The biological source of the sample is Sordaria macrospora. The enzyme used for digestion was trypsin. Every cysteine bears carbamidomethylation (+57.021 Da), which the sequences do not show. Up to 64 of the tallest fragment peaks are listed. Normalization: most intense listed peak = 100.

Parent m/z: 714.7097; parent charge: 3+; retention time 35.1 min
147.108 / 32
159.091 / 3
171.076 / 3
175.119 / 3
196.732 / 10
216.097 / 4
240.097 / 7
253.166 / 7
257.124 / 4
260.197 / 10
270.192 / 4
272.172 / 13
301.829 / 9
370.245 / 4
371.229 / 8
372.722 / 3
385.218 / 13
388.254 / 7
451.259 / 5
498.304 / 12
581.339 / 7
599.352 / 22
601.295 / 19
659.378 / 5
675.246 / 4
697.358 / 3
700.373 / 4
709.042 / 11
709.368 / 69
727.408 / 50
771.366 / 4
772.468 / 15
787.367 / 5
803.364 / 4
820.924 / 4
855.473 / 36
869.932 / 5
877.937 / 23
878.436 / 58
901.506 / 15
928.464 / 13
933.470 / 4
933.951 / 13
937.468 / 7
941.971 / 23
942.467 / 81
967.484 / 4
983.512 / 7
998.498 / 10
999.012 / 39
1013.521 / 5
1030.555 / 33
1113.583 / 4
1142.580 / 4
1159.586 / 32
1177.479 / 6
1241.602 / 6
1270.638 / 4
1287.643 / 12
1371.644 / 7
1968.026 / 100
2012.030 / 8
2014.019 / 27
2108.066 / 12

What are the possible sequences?
LRDITQQQEEELRDQIK (0.99)

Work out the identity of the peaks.
253.17	b2-NH3
257.12	internal QQ
260.20	y2
270.19	b2
370.25	y3-H2O
371.23	y3-NH3
385.22	b3
388.25	y3
451.26	y7^2
498.30	b4
581.34	b5-H2O
599.35	b5
659.38	y5
709.04	prec-NH3^3
727.41	b6
772.47	y6
855.47	b7
877.94	b14^2
901.51	y7
928.46	y15-NH3^2
933.47	b15-NH3^2
941.97	b15^2
983.51	b8
998.50	b16^2
1013.52	y8-NH3
1030.56	y8
1142.58	y9-NH3
1159.59	y9
1241.60	b10
1270.64	y10-NH3
1287.64	y10
2012.03	y16-NH3

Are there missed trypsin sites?
2 missed, following R2 and R13.

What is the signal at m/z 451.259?
m/z 451.259 is y7^2: the last 7 residues (ELRDQIK), charge 2+.

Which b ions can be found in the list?
b2, b3, b4, b5, b6, b7, b8, b10, b14, b15 and b16.